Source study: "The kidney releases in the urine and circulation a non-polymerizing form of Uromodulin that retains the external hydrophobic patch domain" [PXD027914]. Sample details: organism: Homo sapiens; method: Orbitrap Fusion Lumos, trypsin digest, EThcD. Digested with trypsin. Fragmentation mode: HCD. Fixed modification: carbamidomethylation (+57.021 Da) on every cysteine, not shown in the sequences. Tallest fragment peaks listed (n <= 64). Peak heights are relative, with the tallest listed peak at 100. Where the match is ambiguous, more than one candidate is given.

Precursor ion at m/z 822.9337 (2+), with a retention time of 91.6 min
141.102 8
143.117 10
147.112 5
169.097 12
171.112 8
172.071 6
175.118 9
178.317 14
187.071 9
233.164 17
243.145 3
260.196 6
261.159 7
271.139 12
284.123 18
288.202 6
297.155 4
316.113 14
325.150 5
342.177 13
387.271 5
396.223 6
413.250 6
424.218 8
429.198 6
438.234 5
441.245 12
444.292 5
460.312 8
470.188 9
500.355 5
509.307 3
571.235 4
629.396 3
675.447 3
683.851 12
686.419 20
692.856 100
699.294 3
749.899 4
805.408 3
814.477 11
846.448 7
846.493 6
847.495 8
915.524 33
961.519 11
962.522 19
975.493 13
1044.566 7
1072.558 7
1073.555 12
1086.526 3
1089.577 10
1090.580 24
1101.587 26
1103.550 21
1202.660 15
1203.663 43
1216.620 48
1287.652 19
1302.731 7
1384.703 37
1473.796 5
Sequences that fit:
- FLPADGETQGELVLR (0.99)
PTMs: none
Elemental formula: C73H117N19O24
Share of listed intensity explained: 53%
Bond coverage: 13 of 14
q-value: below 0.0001
Fragment annotation: 175.118: y1 | 288.202: y2 | 387.271: y3 | 500.355: y4 | 629.396: y5 | 686.419: y6 | 814.477: y7 | 915.524: y8 | 1044.566: y9 | 1101.587: y10 | 1216.620: y11 | 1287.652: y12 | 1384.703: y13 | 692.856: y13++ | 261.159: b2 | 683.851: y13-H2O++ | 233.164: a2 | 141.102: int(PA-CO) | 169.097: int(PA) | 187.071: int(AD) | 284.123: int(PAD) | 470.188: int(PADGE) | 571.235: int(PADGET)